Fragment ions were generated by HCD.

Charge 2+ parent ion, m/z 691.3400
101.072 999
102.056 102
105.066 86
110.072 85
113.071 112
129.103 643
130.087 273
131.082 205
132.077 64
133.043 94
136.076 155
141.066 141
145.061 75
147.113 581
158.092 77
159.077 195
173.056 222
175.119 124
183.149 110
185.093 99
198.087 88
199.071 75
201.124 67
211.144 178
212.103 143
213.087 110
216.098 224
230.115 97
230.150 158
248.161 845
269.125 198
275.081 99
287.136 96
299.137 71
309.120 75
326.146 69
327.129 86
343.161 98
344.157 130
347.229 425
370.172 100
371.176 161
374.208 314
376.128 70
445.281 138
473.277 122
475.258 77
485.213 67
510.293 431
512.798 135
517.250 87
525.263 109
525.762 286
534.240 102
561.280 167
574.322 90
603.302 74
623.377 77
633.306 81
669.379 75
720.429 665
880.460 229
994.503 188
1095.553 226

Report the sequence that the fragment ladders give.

The precursor is at m/z 691.3400, its charge is 2+, and its neutral mass is 1380.665 Da.

Start at 19.018 (water plus a proton) and follow the y series from the C-terminus:
y1 147.113: +128.095 = K
y2 248.161: +101.048 = T
y3 347.229: +99.068 = V
y4 510.293: +163.064 = Y
y5 623.377: +113.084 = L/I
y6 720.429: +97.052 = P
y7 880.460: +160.031 = C(+57.02)
y8 994.503: +114.043 = N
y9 1095.553: +101.050 = T
What is left from the last y ion to MH+: 286.12 = residues left unassigned

b-ion ladder, read starting at the N-terminus, from a single proton (1.007):
b2 159.077: +158.070 = a gap that could be A + S, or G + T
b3 287.136: +128.059 = Q

Partial sequence: [158.070 Da]QTNC(cam)PLYVTK. Any L could be I.

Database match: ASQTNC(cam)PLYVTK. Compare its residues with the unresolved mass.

The gap of 158.070 is AS, calculated 158.069.
Its calculated mass is 1380.671 Da, and the precursor gives 1380.665.

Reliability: confident
Identified fragments: 101.072 imm. Q, 129.103 y1-H2O, 130.087 y1-NH3, 131.082 a2, 133.043 imm. C(cam), 136.076 imm. Y, 141.066 b2-H2O, 147.113 y1, 159.077 b2, 183.149 int. PL-CO, 198.087 int. SQ-H2O, 201.124 int. VT, 211.144 int. PL, 212.103 int. QT-H2O, 216.098 int. SQ, 230.115 int. QT, 230.150 y2-H2O, 248.161 y2, 269.125 b3-H2O, 275.081 int. NC(cam), 287.136 b3, 326.146 int. QTN-H2O, 344.157 int. QTN, 347.229 y3, 370.172 b4-H2O, 371.176 int. C(cam)PL, 374.208 int. PLY, 376.128 int. TNC(cam), 473.277 int. PLYV, 510.293 y4, 534.240 int. C(cam)PLY, 574.322 int. PLYVT, 603.302 y10-H2O++, 623.377 y5, 720.429 y6, 880.460 y7, 994.503 y8, 1095.553 y9